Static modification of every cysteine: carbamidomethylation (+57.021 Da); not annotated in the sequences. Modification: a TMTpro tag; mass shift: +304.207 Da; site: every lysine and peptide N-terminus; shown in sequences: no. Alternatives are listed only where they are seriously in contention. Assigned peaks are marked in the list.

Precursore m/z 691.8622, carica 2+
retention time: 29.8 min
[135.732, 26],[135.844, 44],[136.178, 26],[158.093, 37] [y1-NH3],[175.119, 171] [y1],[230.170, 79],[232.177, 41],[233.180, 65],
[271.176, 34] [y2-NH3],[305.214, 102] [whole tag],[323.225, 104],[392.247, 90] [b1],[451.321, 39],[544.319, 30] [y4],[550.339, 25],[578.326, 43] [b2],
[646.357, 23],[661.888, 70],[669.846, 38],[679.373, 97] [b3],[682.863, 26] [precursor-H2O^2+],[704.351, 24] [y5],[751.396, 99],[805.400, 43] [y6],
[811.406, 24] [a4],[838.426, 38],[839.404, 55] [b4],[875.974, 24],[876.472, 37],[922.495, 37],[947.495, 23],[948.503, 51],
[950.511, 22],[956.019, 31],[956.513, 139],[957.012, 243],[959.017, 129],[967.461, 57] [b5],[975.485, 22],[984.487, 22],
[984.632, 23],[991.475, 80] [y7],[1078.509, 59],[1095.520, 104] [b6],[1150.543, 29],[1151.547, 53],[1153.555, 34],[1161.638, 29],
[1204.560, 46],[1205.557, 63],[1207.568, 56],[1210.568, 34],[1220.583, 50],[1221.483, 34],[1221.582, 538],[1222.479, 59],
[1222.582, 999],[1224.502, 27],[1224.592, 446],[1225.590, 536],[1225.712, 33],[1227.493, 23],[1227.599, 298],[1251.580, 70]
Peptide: SWTCQQLR
ID confidence: firm, 99%
Molecular formula: C53[13C]7H96N16[15N]2O17S
Precursor mass error: +0.1 ppm
Share of listed intensity explained: 17%
Bonds covered: 7 of 7
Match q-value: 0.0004
Protein match: Large ribosomal subunit protein uL29m (Mrpl47, Q8K2Y7)
Position in protein: 86-93
Species: Mus musculus
Measured neutral mass: 1381.710 Da
Order not shown by the fragments: none

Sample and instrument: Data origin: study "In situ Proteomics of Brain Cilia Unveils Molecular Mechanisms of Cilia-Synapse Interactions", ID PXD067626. Organism of origin: Mus musculus. Experimental condition: extract: streptavidin-enriched biotinylated proteins; fraction: fraction 9. Proteins were subjected to digestion with trypsin. Precursors were fragmented using HCD.